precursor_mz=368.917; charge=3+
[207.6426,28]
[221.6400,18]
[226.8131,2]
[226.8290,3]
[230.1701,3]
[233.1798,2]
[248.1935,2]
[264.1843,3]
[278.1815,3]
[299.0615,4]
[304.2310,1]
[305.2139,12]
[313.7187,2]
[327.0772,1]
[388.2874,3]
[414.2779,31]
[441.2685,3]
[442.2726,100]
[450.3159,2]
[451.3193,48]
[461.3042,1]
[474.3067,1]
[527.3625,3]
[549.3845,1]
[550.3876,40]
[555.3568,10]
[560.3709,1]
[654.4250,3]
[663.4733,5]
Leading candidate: ITRAIVK[+304.2071] 65%; something unlisted 35%
Assigned peaks: b4++ = 221.6400, b5++ = 278.1815, intact tag = 305.2139, a4 = 414.2779, b4 = 442.2726, y1 = 451.3193, a5 = 527.3625, y2 = 550.3876, b5 = 555.3568, b6 = 654.4250, y3 = 663.4733

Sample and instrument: Peptides were produced with trypsin as the protease. Acquisition instrument: Orbitrap Fusion Lumos.